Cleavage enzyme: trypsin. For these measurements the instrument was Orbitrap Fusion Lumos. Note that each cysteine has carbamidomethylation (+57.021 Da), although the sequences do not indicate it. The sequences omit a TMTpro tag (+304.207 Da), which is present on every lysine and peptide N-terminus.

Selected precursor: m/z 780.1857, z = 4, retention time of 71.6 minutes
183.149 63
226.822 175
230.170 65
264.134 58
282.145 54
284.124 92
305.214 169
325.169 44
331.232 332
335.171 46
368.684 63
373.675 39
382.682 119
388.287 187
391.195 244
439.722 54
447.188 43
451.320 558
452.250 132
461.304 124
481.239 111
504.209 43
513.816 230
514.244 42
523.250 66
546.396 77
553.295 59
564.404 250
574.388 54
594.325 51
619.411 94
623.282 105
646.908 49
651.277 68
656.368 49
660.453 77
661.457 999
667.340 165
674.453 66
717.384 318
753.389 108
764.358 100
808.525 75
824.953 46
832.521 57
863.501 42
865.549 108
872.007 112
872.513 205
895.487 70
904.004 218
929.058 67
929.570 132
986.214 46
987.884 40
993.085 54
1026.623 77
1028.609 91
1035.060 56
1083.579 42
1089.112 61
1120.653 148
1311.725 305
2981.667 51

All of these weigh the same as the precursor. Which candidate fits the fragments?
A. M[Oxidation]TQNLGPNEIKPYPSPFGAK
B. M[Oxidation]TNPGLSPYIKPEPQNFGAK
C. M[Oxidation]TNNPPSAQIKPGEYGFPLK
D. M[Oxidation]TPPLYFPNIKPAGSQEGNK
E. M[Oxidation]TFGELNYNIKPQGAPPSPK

It's C: M[Oxidation]TNNPPSAQIKPGEYGFPLK.

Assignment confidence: high
Interpreted peaks: 264.134 (internal-PPS-H2O); 282.145 (internal-PPS); 284.124 (internal-PGE); 305.214 (whole tag); 331.232 (y3 2+); 447.188 (internal-PGEY); 451.320 (y1); 452.250 (b1); 481.239 (internal-PPSAQ); 504.209 (internal-PGEYG); 546.396 (y2-H2O); 553.295 (b2); 564.404 (y2); 594.325 (internal-PPSAQI); 651.277 (internal-PGEYGF); 656.368 (y9 2+); 661.457 (y3); 667.340 (b3); 674.453 (internal-QIK); 717.384 (b4-CH4SO); 764.358 (b4-NH3); 808.525 (y4); 865.549 (y5); 872.513 (y10 2+); 895.487 (b11-NH3 2+); 904.004 (b11 2+); 929.058 (y11 2+); 929.570 (internal-PSAQIK); 993.085 (y12 2+); 1028.609 (y6); 1120.653 (y15 2+); 1311.725 (y9)